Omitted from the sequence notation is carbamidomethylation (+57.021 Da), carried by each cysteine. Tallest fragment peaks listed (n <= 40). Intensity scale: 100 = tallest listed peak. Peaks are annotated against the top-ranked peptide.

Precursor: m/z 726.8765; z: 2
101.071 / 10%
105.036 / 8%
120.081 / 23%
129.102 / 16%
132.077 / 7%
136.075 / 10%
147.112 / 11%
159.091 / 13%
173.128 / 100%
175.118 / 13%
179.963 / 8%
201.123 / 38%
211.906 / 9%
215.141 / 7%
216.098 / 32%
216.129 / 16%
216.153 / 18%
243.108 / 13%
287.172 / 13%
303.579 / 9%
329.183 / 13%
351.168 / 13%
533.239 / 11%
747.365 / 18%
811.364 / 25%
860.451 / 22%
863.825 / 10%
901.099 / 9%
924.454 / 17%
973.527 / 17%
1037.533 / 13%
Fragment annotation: immonium Q at 101.071, y1-H2O at 129.102, y1 at 147.112, a2 at 173.128, b2 at 201.123, y3-CH4SO at 287.172, SQL internal at 329.183, y3 at 351.168, y5-CH4SO at 533.239, y7-CH4SO at 747.365, y7 at 811.364, y8-CH4SO at 860.451, y8 at 924.454, y9 at 1037.533
Possible peptides:
#1 TVSQLLTLMDGM(+15.99)K (probable)
#2 TVSQLLTLM(+15.99)DGMK (unlikely)
Elemental formula: C61H109N15O21S2; Precursor error: +1.4 ppm; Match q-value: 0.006; Species: Anncaliia algerae; Order taken from the database: T1-V2, S3-Q4, T7-D10, G11-M12

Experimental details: Sample: Anncaliia algerae. Spores germinated 2 h at 20 °C; polar tubes sonicated and purified by centrifugation; proteins extracted (total SDS/DTT, SDS, or sequential SDS then DTT), trypsin digested; nano-LC C18, Q Exactive HF-X, data-dependent acquisition, Mascot search. The sample: material: purified polar tubes from germinated spores; extract: sequential extract: 2.5% SDS, then 2.5% SDS with 100 mM DTT. Proteolytic enzyme: trypsin. Precursors were fragmented using HCD.